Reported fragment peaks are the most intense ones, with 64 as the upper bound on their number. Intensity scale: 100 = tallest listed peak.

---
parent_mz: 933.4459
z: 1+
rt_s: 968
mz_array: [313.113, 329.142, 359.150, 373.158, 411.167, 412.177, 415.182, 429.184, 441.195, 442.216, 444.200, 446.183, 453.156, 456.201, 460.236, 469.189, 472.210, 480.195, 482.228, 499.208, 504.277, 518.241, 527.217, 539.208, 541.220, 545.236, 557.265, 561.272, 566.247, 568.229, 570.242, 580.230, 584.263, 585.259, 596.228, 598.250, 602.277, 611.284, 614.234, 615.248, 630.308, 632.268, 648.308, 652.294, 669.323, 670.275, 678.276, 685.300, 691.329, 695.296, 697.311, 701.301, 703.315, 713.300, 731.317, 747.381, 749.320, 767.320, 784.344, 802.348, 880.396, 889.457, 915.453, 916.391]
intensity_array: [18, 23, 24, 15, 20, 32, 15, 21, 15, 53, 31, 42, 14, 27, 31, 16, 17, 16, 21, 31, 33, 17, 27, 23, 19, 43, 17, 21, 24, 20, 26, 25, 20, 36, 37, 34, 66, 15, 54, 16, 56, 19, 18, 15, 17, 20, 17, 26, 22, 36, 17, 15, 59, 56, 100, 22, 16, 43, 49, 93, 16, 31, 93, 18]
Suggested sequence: GEVSTQEAL - 99%
PTMs: none | Molecular formula: C38H64N10O17 | Monoisotopic mass: 932.4451 Da | Precursor mass error: -6.9 ppm
Peak labels:
ion	m/z
int QEA	329.142
int TQE	359.150
b4	373.158
y4-18	442.216
int STQE	446.183
b5-18	456.201
y4	460.236
y5	561.272
b6-18	584.263
b6-17	585.259
b6	602.277
y6-18	630.308
y6	648.308
a7	703.315
b7-18	713.300
b7	731.317
y7	747.381
b8-18	784.344
b8	802.348
p-18	915.453
p-17	916.391

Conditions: Source organism: Homo sapiens. The sample: material: pleural effusion cells; clinical group: epithelioid malignant pleural mesothelioma; extract: HLA class I peptides (W6/32 immunoprecipitation). The peptides were measured without protease digestion. Measurements were performed with Bruker Daltonics timsTOF series as the instrument.